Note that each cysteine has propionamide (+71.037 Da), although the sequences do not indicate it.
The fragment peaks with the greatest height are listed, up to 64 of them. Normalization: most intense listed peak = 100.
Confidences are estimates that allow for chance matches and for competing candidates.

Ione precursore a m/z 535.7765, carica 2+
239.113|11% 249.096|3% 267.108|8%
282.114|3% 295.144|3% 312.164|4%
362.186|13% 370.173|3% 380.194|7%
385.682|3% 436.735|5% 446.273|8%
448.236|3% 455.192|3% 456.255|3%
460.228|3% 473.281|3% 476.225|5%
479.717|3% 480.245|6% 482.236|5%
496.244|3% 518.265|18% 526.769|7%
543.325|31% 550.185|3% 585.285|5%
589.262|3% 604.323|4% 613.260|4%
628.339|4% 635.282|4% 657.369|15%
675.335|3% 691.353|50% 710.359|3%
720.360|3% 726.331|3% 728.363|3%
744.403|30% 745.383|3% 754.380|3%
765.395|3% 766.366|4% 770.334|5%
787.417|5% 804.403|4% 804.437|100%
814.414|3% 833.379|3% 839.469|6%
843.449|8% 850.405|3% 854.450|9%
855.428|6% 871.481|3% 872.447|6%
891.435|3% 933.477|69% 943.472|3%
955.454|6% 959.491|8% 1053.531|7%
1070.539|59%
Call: HEISMQVAR
Estimated probability: 99%
Chemical formula: C44H75N15O14S; Calculated mass: 1069.5339 Da; Error: +4.3 ppm; Explained intensity: 55%; Cleavages seen: 6 of 8; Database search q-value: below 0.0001; Organism: Homo sapiens; Stretches of unproven order: V7-R9
Assignments: 473.281: y4; 604.323: y5; 691.353: y6; 804.437: y7; 933.477: y8; 267.108: b2; 380.194: b3; 726.331: b6; 456.255: y4-NH3; 787.417: y7-NH3; 249.096: b2-H2O; 362.186: b3-H2O; 239.113: a2; 526.769: parent-H2O++; 1070.539: parent

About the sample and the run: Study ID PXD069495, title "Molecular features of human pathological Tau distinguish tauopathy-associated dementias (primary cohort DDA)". Species sampled: Homo sapiens. Sample details: material: cerebral cortex; clinical group: chronic traumatic encephalopathy; extract: sarkosyl-insoluble fraction. The digesting enzyme was trypsin. The instrument in this experiment was timsTOF Pro.